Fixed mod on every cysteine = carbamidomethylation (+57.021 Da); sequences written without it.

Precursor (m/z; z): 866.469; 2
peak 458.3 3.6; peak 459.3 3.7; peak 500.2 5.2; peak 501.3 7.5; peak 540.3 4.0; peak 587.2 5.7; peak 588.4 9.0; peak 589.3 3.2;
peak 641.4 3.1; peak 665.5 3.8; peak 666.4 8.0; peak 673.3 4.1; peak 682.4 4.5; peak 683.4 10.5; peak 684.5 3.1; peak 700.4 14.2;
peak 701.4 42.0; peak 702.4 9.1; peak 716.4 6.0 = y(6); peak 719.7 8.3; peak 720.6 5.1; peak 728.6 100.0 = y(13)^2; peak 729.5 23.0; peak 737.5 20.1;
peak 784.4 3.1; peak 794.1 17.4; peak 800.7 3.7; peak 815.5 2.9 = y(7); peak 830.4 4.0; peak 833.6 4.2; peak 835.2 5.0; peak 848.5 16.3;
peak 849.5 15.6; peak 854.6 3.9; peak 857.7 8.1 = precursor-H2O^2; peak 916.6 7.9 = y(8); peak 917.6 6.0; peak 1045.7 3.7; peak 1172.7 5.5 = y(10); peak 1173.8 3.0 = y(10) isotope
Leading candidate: FEPGEQKTVSLVEIR
How sure: 0.90
Modified residues: none
Theoretical neutral mass: 1730.9203 Da
Intensity explained: 32%
Protein: Urease subunit beta (ureB, P71035)
Residues: 71-85
Order not fixed by the main ion series: F1-E2, P3-E5, Q6-K7, S10-R15

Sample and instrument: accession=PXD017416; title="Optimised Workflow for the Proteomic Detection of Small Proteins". Source organism: Bacillus subtilis subsp. subtilis str. 168. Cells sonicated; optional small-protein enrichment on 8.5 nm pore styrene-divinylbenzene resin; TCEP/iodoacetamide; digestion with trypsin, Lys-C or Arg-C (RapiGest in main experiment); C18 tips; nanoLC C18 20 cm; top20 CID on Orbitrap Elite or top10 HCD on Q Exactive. Experimental condition: strain: 168 trp+; material: cells (intracellular proteins); extract: Arg-C digest; method: LTQ Orbitrap Elite, CID. Enzyme: trypsin. Ions fragmented via CID. Low-resolution MS/MS; allow 0.5 m/z on fragment masses.